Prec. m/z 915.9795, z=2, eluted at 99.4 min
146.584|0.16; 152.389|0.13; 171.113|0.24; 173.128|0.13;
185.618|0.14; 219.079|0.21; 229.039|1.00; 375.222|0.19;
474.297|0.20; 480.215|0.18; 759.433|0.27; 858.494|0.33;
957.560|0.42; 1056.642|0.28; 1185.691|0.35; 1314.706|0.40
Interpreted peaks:
mz,ion
375.222,y3 +EVK
474.297,y4 +V
759.433,y7 +GDL
858.494,y8 +V
957.560,y9 +V
1056.642,y10 +V
1185.691,y11 +E
1314.706,y12 +E
219.079,b2 +MS
Peptide candidates:
#1 MSINAEEVVVGDLVEVK: 0.99
Modified residues: none
Elemental formula: C79H135N19O28S
Calculated monoisotopic mass: 1829.9445 Da
Mass error: -0.0 ppm
Explained intensity: 57%
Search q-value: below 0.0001
Taxon: Homo sapiens
Measured neutral mass: 1829.944 Da
Residues whose order the peaks leave open: M1-S2, I3-A5, G11-L13, E15-K17

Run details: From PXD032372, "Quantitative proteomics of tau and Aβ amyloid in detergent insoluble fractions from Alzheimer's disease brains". Sample: Homo sapiens. Experimental condition: material: frontal cortex; clinical group: Alzheimer's disease. Protease for the digest: trypsin. Setup: Orbitrap Eclipse, HCD.